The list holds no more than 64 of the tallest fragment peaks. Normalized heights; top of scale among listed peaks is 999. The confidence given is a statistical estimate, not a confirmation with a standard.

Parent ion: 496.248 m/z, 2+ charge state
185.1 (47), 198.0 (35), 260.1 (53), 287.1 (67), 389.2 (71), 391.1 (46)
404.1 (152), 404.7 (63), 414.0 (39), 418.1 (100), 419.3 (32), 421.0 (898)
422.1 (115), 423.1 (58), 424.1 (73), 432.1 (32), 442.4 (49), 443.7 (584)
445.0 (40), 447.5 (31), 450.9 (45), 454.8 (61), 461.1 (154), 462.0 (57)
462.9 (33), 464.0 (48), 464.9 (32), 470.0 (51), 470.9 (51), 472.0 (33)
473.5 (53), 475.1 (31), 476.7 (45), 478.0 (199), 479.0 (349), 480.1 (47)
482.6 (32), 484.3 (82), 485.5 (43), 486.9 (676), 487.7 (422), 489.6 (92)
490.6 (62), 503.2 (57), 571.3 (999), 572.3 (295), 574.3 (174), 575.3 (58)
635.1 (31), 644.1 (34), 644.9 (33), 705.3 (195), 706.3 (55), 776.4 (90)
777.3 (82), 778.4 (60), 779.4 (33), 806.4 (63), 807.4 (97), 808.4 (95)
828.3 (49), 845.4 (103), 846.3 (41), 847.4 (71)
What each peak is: y2 (260.1), y3 (389.2), y4 (503.2), y5 (574.3), y6 (705.3), y7 (776.4), y8 (847.4), b4 (287.1), b5 (418.1), b9 (845.4), b3-H2O (198.0), b9-NH3 (828.3), parent-H2O(2+) (486.9), b5 isotope (419.3), y6 isotope (706.3), b9 isotope (846.3)
Putative IDs: {"GSAAMANEIK": "near certain, 99%"}
Chemical formula: C40H70N12O15S
Intensity explained: 23%
Cleavages seen: 8 of 9
Residues whose order the peaks leave open: G1-S2

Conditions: The digestion used trypsin. Acquired with CID fragmentation. Expect fragment mass errors of up to 0.5 m/z.